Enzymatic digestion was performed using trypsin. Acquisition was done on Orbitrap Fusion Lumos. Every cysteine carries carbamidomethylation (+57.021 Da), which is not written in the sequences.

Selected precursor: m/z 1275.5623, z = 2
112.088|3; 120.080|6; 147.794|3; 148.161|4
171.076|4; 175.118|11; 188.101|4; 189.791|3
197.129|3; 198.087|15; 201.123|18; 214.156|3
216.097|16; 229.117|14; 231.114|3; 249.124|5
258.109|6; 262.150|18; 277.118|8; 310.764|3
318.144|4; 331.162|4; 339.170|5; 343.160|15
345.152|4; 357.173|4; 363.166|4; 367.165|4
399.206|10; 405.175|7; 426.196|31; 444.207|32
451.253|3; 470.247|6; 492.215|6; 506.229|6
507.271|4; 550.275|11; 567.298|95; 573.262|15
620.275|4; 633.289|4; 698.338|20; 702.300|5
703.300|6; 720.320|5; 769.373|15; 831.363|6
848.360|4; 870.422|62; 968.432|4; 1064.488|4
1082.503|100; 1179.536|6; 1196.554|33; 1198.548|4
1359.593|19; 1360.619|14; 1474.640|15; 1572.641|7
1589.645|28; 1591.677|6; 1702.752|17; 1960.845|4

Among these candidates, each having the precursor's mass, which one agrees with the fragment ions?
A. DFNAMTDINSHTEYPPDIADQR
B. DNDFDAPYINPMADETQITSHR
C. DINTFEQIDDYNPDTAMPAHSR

Option C: DINTFEQIDDYNPDTAMPAHSR. A count of matched b and y ions gives 1 for A, 2 for B and 18 for C.

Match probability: 99%
Fragment ions: 120.080 [imm(F)]; 175.118 [y1+]; 188.101 [int NT-CO]; 198.087 [int NT-H2O]; 201.123 [a2+]; 216.097 [int NT]; 229.117 [b2+]; 231.114 [int TF-H2O]; 249.124 [int TF]; 258.109 [int EQ]; 262.150 [y2+]; 277.118 [int FE]; 343.160 [b3+]; 345.152 [int NTF-H2O]; 357.173 [int QID]; 363.166 [int NTF]; 399.206 [y3+]; 405.175 [int FEQ]; 426.196 [b4-H2O+]; 444.207 [b4+]; 470.247 [y4+]; 550.275 [y5-NH3+]; 567.298 [y5+]; 573.262 [b5-H2O+]; 698.338 [y6+]; 702.300 [b6-H2O+]; 720.320 [b6+]; 769.373 [y7+]; 870.422 [y8+]; 968.432 [y9-NH3+]; 1064.488 [y10-H2O+]; 1082.503 [y10+]; 1196.554 [y11+]; 1359.593 [y12+]; 1474.640 [y13+]; 1572.641 [y14-NH3+]; 1589.645 [y14+]; 1702.752 [y15+]